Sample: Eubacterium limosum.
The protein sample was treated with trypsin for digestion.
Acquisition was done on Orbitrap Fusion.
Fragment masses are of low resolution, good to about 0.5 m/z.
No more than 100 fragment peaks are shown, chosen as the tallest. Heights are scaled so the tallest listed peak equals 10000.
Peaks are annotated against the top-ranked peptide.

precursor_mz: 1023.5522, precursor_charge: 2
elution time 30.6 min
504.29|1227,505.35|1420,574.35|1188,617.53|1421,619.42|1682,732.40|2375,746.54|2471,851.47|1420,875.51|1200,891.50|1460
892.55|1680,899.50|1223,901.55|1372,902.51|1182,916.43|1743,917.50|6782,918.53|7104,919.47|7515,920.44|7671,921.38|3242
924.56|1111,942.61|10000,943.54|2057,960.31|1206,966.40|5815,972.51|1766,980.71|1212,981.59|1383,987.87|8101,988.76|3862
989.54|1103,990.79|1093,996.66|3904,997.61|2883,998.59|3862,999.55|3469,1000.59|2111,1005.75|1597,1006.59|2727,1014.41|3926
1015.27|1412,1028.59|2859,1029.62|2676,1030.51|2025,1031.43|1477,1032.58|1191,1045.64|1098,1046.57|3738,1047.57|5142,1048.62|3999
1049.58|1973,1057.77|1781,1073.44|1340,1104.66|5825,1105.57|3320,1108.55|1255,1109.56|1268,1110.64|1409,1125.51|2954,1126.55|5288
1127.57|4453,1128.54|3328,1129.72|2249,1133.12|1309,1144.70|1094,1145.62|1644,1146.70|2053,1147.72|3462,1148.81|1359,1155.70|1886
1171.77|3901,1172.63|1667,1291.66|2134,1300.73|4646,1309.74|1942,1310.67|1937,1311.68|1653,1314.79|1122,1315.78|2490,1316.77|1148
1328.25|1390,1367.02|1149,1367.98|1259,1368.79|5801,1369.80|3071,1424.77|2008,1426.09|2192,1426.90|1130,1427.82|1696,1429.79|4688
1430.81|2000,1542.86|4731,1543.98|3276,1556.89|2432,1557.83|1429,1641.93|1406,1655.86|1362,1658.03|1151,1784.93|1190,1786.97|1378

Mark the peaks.
619.42 y5+
732.40 y6+ +L
942.61 y8+ +PI
1057.77 y9+ +D
1171.77 y10+ +N
1300.73 y11+ +E
1429.79 y12+ +E
1542.86 y13+ +L
1641.93 y14+ +V
504.29 b4+
617.53 b5+ +L
746.54 b6+ +E
875.51 b7+ +E
1104.66 b9+ +ND
1314.79 b11+ +PI
1427.82 b12+ +L
1556.89 b13+ +E
1658.03 b14+ +T
1786.97 b15+ +E
924.56 y8-H2O+
972.51 b8-NH3+
1014.41 prec-H2O++
943.54 y8+ isotope
1105.57 b9+ isotope
1172.63 y10+ isotope
1430.81 y12+ isotope
1543.98 y13+ isotope
1557.83 b13+ isotope

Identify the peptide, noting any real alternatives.
KIYVLEENDPILETEIK
Match probability: 0.99